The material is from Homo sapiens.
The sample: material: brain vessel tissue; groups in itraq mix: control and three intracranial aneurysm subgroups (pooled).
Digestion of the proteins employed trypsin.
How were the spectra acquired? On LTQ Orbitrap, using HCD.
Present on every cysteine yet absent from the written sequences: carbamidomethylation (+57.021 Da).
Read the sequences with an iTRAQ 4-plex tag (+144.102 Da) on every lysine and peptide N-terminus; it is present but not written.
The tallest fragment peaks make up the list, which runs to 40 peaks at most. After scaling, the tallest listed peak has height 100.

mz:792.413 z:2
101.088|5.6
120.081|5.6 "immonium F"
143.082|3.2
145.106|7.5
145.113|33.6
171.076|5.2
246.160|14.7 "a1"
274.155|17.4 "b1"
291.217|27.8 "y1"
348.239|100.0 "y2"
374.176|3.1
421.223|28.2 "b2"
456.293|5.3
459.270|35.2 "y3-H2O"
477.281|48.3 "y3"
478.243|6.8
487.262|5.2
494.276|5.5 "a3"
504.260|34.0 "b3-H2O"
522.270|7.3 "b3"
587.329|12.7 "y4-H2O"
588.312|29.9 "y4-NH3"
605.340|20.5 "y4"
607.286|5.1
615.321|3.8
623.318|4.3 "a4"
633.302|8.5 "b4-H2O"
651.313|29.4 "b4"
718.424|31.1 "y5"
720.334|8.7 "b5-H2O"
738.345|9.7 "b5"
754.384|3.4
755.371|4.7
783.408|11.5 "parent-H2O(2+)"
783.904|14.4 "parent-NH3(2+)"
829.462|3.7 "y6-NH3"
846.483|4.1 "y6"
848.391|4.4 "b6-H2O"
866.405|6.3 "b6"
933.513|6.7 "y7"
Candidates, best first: {"EFTESQLQEGK": "secure, 99%"}
Monoisotopic mass: 1582.8082 Da
Backbone bonds with an ion: 10 of 10
Protein: Transgelin (TAGLN, Q01995)
Protein positions: 162-172
Precursor neutral mass: 1582.811 Da
Order not fixed by the main ion series: none